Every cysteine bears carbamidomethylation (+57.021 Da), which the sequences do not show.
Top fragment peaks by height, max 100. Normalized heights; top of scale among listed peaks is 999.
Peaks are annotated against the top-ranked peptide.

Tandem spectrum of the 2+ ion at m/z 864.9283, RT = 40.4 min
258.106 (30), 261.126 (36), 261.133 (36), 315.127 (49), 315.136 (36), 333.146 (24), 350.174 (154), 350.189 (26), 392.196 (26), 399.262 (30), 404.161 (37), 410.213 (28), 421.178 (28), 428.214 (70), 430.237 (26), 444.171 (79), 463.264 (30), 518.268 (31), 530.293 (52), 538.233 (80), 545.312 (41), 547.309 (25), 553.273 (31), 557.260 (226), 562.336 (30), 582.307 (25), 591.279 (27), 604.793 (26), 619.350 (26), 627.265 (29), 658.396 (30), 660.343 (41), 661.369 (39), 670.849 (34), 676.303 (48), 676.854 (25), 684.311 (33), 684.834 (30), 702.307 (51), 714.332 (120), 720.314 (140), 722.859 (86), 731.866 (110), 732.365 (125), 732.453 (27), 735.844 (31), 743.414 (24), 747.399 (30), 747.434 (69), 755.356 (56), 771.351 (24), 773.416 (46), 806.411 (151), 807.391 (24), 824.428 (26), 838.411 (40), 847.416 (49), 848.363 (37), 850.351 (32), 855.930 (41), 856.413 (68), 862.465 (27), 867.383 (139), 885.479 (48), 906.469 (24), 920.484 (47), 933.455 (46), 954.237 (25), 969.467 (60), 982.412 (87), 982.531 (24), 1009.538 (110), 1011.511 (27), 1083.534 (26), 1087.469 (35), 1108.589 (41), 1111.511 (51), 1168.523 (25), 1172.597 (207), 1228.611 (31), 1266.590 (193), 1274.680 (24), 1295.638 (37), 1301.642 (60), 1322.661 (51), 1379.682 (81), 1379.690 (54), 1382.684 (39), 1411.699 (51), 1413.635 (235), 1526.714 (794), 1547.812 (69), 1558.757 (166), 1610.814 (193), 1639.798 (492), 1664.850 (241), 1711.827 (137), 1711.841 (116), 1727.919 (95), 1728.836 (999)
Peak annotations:
y3 +M[Oxidation]IA: 350.174
y4 +L: 463.264
y5 +V: 562.336
y6 +G: 619.350
y7 +K: 747.434
y8 +D: 862.465
y9 +F: 1009.538
y10 +Y: 1172.597
y11 +E: 1301.642
y13 +EQ: 1558.757
b4: 428.214
b5 +E: 557.260
b6 +Y: 720.314
b7 +F: 867.383
b8 +D: 982.412
b11 +KGV: 1266.590
b12 +L: 1379.682
b13 +M[Oxidation]: 1526.714
b14 +I: 1639.798
y4-CH4SO: 399.262
y12-H2O: 1411.699
y13-NH3²⁺: 771.351
b6-H2O: 702.307
b7-NH3: 850.351
b13-NH3²⁺: 755.356
prec-H2O²⁺: 855.930
prec-NH3²⁺: 856.413
prec: 1728.836
internal EQ: 258.106
internal LM[Oxidation]: 261.126
internal GEQ: 315.127
internal GEQE: 444.171
Proposed sequence: IGEQEYFDKGVLM[Oxidation]IA [0.99]
Mods: oxidation on M13
Calculated monoisotopic mass: 1727.8440 Da
Share of listed intensity explained: 56%
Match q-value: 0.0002
Source protein: Ketol-acid reductoisomerase (NADP(+)) (ilvC, P58256)
Position in protein: 349-363
Measured neutral mass: 1727.842 Da
Order not fixed by the main ion series: I1-G2, E3-Q4

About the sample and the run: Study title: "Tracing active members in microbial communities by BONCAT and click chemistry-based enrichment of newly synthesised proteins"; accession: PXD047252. The study's record names Saccharomyces cerevisiae and Escherichia coli str. K-12 substr. W3110. Recorded for this sample: extract: newly synthesised protein eluate (amino acid-blocked streptavidin beads). Digestion protease: trypsin. Acquired on Bruker Daltonics timsTOF series.